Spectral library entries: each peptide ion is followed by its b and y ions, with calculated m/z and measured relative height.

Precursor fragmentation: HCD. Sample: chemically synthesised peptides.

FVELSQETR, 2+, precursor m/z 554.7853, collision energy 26
175.119; 3 "y1" | 247.144; 40 "b2" | 276.167; 4 "y2" | 310.654; 2 "y5^2" | 367.196; 1 "y6^2" | 376.187; 22 "b3" | 405.209; 6 "y3" | 431.717; 2 "y7^2" |
481.251; 3 "y8^2" | 489.271; 4 "b4" | 533.268; 11 "y4" | 576.303; 1 "b5" | 620.300; 43 "y5" | 733.384; 34 "y6" | 862.427; 100 "y7" | 961.495; 7 "y8"

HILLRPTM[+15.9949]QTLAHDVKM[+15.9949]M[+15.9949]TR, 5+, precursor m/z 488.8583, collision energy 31
175.119; 11 "y1" | 212.105; 6 "y3^2" | 244.162; 5 "b6^3" | 251.150; 95 "b2" | 276.167; 11 "y2" | 285.622; 6 "y4^2" | 317.213; 23 "b5^2" | 349.670; 11 "y5^2" |
350.500; 45 "y8^3" | 364.234; 11 "b3" | 369.543; 6 "b9^3" | 374.179; 17 "y9^3" | 399.204; 39 "y6^2" | 403.225; 24 "b10^3" | 416.264; 25 "b7^2" | 423.202; 24 "y3" |
456.717; 30 "y7^2" | 489.781; 78 "b8^2" | 510.285; 12 "b13^3" | 525.247; 66 "y8^2" | 548.628; 62 "b14^3" | 553.811; 59 "b9^2" | 560.766; 88 "y9^2" | 570.237; 13 "y4" |
604.334; 100 "b10^2" | 617.308; 38 "y10^2" | 624.349; 9 "b16^3" | 655.322; 17 "y16^3" | 660.876; 17 "b11^2" | 667.831; 21 "y11^2" | 693.017; 29 "y17^3" | 696.395; 19 "b12^2" |
730.711; 15 "y18^3" | 912.428; 10 "y7"

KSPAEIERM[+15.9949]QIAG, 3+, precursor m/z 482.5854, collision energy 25
147.076; 21 "y2" | 216.134; 2 "b2" | 257.137; 1 "b5^2" | 260.160; 1 "y3" | 313.679; 1 "b6^2" | 378.200; 1 "b7^2" | 384.224; 2 "b4" | 456.251; 2 "b8^2" |
513.267; 8 "b5" | 529.769; 10 "b9^2" | 593.798; 100 "b10^2" | 626.351; 2 "b6" | 650.340; 80 "b11^2" | 685.858; 8 "b12^2" | 691.356; 1 "y6" | 820.398; 1 "y7"

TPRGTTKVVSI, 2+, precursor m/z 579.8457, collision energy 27
132.102; 4 "y1" | 219.134; 23 "y2" | 318.202; 11 "y3" | 371.714; 16 "b7^2" | 421.248; 54 "b8^2" | 470.782; 100 "b9^2" | 514.298; 30 "b10^2" | 614.326; 6 "b6" |
742.421; 25 "b7" | 841.489; 39 "b8" | 940.557; 14 "b9"

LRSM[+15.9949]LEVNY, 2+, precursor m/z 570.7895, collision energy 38
182.081; 100 "y1" | 270.192; 3 "b2" | 296.124; 8 "y2" | 357.224; 6 "b3" | 373.697; 5 "b6^2" | 504.260; 23 "b4" | 617.344; 22 "b5" | 746.387; 56 "b6" |
845.455; 13 "b7" | 959.498; 10 "b8"

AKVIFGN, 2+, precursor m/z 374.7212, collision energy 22
133.061; 100 "y1" | 190.082; 62 "y2" | 200.139; 40 "b2" | 280.184; 1 "b5^2" | 299.208; 21 "b3" | 308.694; 1 "b6^2" | 337.151; 79 "y3" | 412.292; 52 "b4" |
450.235; 7 "y4" | 549.303; 9 "y5" | 559.360; 23 "b5" | 616.382; 25 "b6" | 677.398; 11 "y6"

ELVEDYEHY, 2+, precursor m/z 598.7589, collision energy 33
182.081; 17 "y1" | 243.134; 50 "b2" | 319.140; 100 "y2" | 342.202; 3 "b3" | 448.183; 20 "y3" | 477.696; 3 "y7^2" | 611.246; 26 "y4" | 726.273; 42 "y5" |
855.316; 59 "y6" | 954.384; 36 "y7"

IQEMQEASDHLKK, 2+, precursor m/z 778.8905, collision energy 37
147.113; 35 "y1" | 242.150; 100 "b2" | 275.208; 25 "y2" | 371.193; 72 "b3" | 388.292; 9 "y3" | 525.351; 69 "y4" | 727.410; 15 "y6" | 798.447; 30 "y7" |
927.489; 48 "y8" | 1055.548; 13 "y9" | 1186.589; 29 "y10" | 1315.631; 42 "y11"

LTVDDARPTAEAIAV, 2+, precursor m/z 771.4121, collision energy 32
118.086; 13 "y1" | 189.123; 43 "y2" | 215.139; 35 "b2" | 302.207; 3 "y3" | 314.207; 1 "b3" | 386.203; 1 "b7^2" | 429.234; 5 "b4" | 485.254; 2 "b9^2" |
520.772; 8 "b10^2" | 544.261; 3 "b5" | 585.293; 49 "b11^2" | 615.298; 1 "b6" | 620.812; 36 "b12^2" | 677.354; 2 "b13^2" | 712.873; 1 "b14^2" | 771.400; 21 "b7" |
969.500; 4 "b9" | 998.563; 6 "y10" | 1040.537; 10 "b10" | 1113.590; 3 "y11" | 1169.580; 29 "b11" | 1228.617; 6 "y12" | 1240.617; 100 "b12" | 1327.685; 5 "y13" |
1353.701; 19 "b13" | 1424.738; 3 "b14" | 1428.733; 1 "y14"

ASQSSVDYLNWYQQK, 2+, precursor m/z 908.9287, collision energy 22
147.113; 17 "y1" | 275.171; 17 "y2" | 287.135; 10 "b3" | 374.167; 19 "b4" | 403.230; 26 "y3" | 461.199; 11 "b5" | 560.267; 17 "b6" | 566.293; 42 "y4" |
675.294; 16 "b7" | 752.373; 33 "y5" | 829.894; 24 "y13^2" | 838.358; 10 "b8" | 866.416; 70 "y6" | 873.410; 5 "y14^2" | 951.442; 18 "b9" | 979.500; 40 "y7" |
1065.485; 3 "b10" | 1142.563; 34 "y8" | 1251.564; 10 "b11" | 1257.590; 100 "y9" | 1356.658; 37 "y10" | 1414.627; 10 "b12" | 1443.690; 30 "y11" | 1530.722; 36 "y12" |
1542.686; 4 "b13" | 1670.745; 3 "b14"

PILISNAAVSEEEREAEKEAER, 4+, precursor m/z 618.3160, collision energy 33
175.119; 11 "y1" | 211.144; 53 "b2" | 304.162; 1 "y2" | 316.672; 3 "y5^2" | 324.228; 31 "b3" | 373.191; 1 "y9^3" | 375.199; 9 "y3" | 381.193; 1 "y6^2" |
416.206; 1 "y10^3" | 416.712; 3 "y7^2" | 437.312; 10 "b4" | 459.220; 1 "y11^3" | 502.234; 1 "y12^3" | 504.241; 7 "y4" | 524.344; 4 "b5" | 531.245; 12 "y13^3" |
559.283; 4 "y9^2" | 564.267; 11 "y14^3" | 587.947; 4 "y15^3" | 611.626; 3 "y16^3" | 623.805; 9 "y10^2" | 632.336; 7 "y5" | 638.387; 16 "b6" | 649.640; 2 "y17^3" |
678.651; 9 "y18^3" | 688.326; 11 "y11^2" | 709.424; 15 "b7" | 716.345; 7 "y19^3" | 752.847; 15 "y12^2" | 754.040; 8 "y20^3" | 761.379; 1 "y6" | 780.461; 7 "b8" |
791.735; 1 "y21^3" | 796.363; 100 "y13^2" | 832.416; 1 "y7" | 845.898; 60 "y14^2" | 879.530; 1 "b9" | 881.416; 34 "y15^2" | 916.935; 14 "y16^2" | 973.956; 10 "y17^2" |
1017.472; 45 "y18^2" | 1074.014; 7 "y19^2"

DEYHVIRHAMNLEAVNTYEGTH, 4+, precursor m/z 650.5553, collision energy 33
129.066; 1 "y2^2" | 156.077; 100 "y1" | 245.077; 7 "b2" | 257.124; 9 "y2" | 303.630; 3 "y5^2" | 314.146; 25 "y3" | 354.153; 1 "y6^2" | 408.140; 1 "b3" |
411.175; 2 "y7^2" | 443.188; 25 "y4" | 456.216; 5 "b11^3" | 457.230; 1 "b7^2" | 460.709; 1 "y8^2" | 493.910; 2 "b12^3" | 525.759; 4 "b8^2" | 536.924; 4 "b13^3" |
545.199; 10 "b4" | 560.603; 1 "b14^3" | 561.278; 11 "b9^2" | 606.252; 21 "y5" | 617.291; 1 "y11^2" | 626.798; 9 "b10^2" | 644.267; 7 "b5" | 665.323; 2 "b17^3" |
683.820; 58 "b11^2" | 707.299; 13 "y6" | 731.360; 1 "y19^3" | 740.362; 28 "b12^2" | 757.352; 2 "b6" | 804.883; 50 "b13^2" | 821.342; 14 "y7" | 840.402; 45 "b14^2" |
889.936; 5 "b15^2" | 913.453; 2 "b7" | 946.957; 4 "b16^2" | 991.448; 1 "y9" | 1050.512; 2 "b8" | 1121.549; 2 "b9"

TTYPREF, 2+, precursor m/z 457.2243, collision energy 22
166.086; 2 "y1" | 203.103; 41 "b2" | 274.645; 2 "y4^2" | 356.177; 25 "y5^2" | 366.166; 2 "b3" | 374.685; 1 "b6^2" | 406.701; 2 "y6^2" | 451.230; 2 "y3" |
548.283; 88 "y4" | 619.320; 1 "b5" | 711.346; 100 "y5" | 748.362; 1 "b6" | 812.394; 9 "y6"

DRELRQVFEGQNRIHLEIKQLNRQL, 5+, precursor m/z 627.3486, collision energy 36
132.102; 6 "y1" | 260.160; 2 "y2" | 272.135; 2 "b2" | 322.198; 1 "y5^2" | 335.685; 10 "b5^2" | 386.227; 2 "y6^2" | 399.714; 2 "b6^2" | 401.178; 7 "b3" |
416.262; 4 "y3" | 449.249; 2 "b7^2" | 450.275; 13 "y7^2" | 506.817; 8 "y8^2" | 514.262; 3 "b4" | 522.783; 2 "b8^2" | 530.305; 32 "y4" | 543.613; 10 "b13^3" |
571.338; 1 "y9^2" | 581.308; 5 "b14^3" | 587.304; 8 "b9^2" | 615.815; 2 "b10^2" | 626.994; 46 "b15^3" | 643.389; 43 "y5" | 654.045; 2 "y16^3" | 664.689; 13 "b16^3" |
670.363; 5 "b5" | 679.844; 2 "b11^2" | 697.059; 1 "y17^3" | 707.703; 100 "b17^3" | 745.398; 20 "b18^3" | 746.082; 14 "y18^3" | 771.447; 38 "y6" | 788.096; 19 "b19^3" |
899.542; 7 "y7" | 1012.626; 1 "y8" | 1061.051; 1 "b17^2"